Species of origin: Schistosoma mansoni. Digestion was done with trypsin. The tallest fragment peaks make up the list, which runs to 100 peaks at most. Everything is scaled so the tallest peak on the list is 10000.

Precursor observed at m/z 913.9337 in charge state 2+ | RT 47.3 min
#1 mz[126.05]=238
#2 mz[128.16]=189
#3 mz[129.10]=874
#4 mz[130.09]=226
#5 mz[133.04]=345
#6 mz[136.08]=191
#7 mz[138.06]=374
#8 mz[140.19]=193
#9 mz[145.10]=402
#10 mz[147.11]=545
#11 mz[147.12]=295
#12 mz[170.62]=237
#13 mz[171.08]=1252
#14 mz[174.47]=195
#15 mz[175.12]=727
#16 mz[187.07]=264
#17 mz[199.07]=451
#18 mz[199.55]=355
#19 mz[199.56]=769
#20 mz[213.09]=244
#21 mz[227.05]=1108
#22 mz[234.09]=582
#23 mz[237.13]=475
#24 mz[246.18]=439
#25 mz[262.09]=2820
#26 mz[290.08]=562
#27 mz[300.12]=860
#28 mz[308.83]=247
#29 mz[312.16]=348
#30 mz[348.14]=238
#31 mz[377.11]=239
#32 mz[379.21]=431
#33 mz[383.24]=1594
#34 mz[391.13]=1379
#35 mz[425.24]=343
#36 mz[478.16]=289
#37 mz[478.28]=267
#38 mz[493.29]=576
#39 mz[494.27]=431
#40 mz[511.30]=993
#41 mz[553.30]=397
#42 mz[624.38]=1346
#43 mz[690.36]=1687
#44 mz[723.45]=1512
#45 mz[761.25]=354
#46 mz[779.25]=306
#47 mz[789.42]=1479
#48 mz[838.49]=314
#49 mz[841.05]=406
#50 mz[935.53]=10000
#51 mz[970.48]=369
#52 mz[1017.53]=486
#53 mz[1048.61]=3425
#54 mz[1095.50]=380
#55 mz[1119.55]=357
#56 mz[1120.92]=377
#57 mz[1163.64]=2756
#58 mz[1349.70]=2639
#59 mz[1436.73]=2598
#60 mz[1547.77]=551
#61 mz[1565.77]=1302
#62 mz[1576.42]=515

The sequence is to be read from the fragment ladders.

From precursor m/z 913.9337 and charge 2+, the neutral mass comes to 1825.853 Da.

Reading the y ions from the C-terminus, with water plus a proton (19.018) as the start:
y1 147.11: +128.09 = K
y2 246.18: +99.07 = V
y3 383.24: +137.06 = H
y4 511.30: +128.06 = Q
y5 624.38: +113.08 = L/I
y6 723.45: +99.07 = V
y7 838.49: +115.04 = D
y8 935.53: +97.04 = P
y9 1048.61: +113.08 = L/I
y10 1163.64: +115.03 = D
y? 1349.70: +186.06 = possibly W, or A + D, or E + G (order not shown)
y? 1436.73: +87.03 = S
y? 1565.77: +129.04 = E
Mass difference, last y ion to MH+: 261.09 = possibly C(+57.02) + T, or M(+15.99) + N (order not shown)

The b ladder begins at 1.007 (a proton) and is read from the N-terminus:
b2 262.09: +261.08 = possibly C(+57.02) + T, or M(+15.99) + N (order not shown)
b3 391.13: +129.04 = E
b4 478.16: +87.03 = S
b? 779.25: +301.09 = possibly D + W (order not shown)

These singly charged ions give only part of the sequence: [261.08 Da]ES[186.06 Da]DLPDVLQHVK. L = Leu or Ile.

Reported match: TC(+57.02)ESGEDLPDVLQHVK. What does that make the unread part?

- TC(+57.02): calculated 261.078, observed 261.08
- GE: calculated 186.064, observed 186.06
Total: 1825.852 Da calculated, 1825.853 Da from the precursor.

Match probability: 0.99
Fragment ions:
y(1) +K: 147.11
y(2) +V: 246.18
y(3) +H: 383.24
y(4) +Q: 511.30
y(5) +L: 624.38
y(6) +V: 723.45
y(7) +D: 838.49
y(8) +P: 935.53
y(9) +L: 1048.61
y(10) +D: 1163.64
y(12) +GE: 1349.70
y(13) +S: 1436.73
y(14) +E: 1565.77
b(2) +TC(+57.02): 262.09
b(3) +E: 391.13
b(4) +S: 478.16
b(7) +GED: 779.25
y(1)-H2O: 129.10
y(1)-NH3: 130.09
y(4)-H2O: 493.29
y(4)-NH3: 494.27
y(14)-H2O: 1547.77
b(7)-H2O: 761.25
a(2): 234.09
internal-GE: 187.07
internal-PD: 213.09
internal-HV: 237.13
internal-C(+57.02)E: 290.08
internal-PDV: 312.16
internal-C(+57.02)ES: 377.11
internal-LQH: 379.21
internal-LPDV: 425.24
internal-VLQH: 478.28
internal-PDVLQ: 553.30
internal-PDVLQH: 690.36
imm C(cam): 133.04